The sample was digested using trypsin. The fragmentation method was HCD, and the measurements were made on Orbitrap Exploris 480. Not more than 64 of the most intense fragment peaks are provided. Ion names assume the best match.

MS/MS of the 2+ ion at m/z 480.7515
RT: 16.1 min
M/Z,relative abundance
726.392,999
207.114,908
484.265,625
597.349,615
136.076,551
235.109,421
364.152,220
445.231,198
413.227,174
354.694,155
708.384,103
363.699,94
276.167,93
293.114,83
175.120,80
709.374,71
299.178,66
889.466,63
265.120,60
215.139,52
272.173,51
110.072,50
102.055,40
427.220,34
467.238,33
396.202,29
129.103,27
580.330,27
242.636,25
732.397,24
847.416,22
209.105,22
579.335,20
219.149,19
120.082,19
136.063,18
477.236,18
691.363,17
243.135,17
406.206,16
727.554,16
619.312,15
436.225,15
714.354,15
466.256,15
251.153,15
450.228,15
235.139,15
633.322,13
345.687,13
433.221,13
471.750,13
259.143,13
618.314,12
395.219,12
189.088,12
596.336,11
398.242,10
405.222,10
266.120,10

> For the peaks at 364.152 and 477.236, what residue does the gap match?
Gap: 113.084 | Match: leucine or isoleucine (L/I) | Residue mass: 113.084

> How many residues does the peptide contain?
Residues: 8.

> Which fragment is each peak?
175.12  y1 +R
276.17  y2 +T
413.23  y3 +H
484.27  y4 +A
242.64  y4++
597.35  y5 +I
299.18  y5++
726.39  y6 +E
363.70  y6++
445.23  y7++ +Y
235.11  b2 +AY
364.15  b3 +E
477.24  b4 +I
259.14  y2-NH3
395.22  y3-H2O
396.20  y3-NH3
466.26  y4-H2O
467.24  y4-NH3
579.34  y5-H2O
708.38  y6-H2O
354.69  y6-H2O++
436.23  y7-H2O++
207.11  a2
471.75  precursor-H2O++
209.11  internal AH
215.14  internal EI-CO
243.14  internal EI
265.12  internal YE-CO
293.11  internal YE
102.06  immonium E
110.07  immonium H
136.08  immonium Y

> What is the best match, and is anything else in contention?
AYEIAHTR (firm, 99%)

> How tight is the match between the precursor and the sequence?
+6.2 ppm, based on a calculated m/z of 480.7485.

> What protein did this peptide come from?
Small ribosomal subunit protein bS6 (rpsF, A0A1M6D3X8, Desulfofundulus thermosubterraneus), residues 49 to 56.

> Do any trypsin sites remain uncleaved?
The peptide contains none.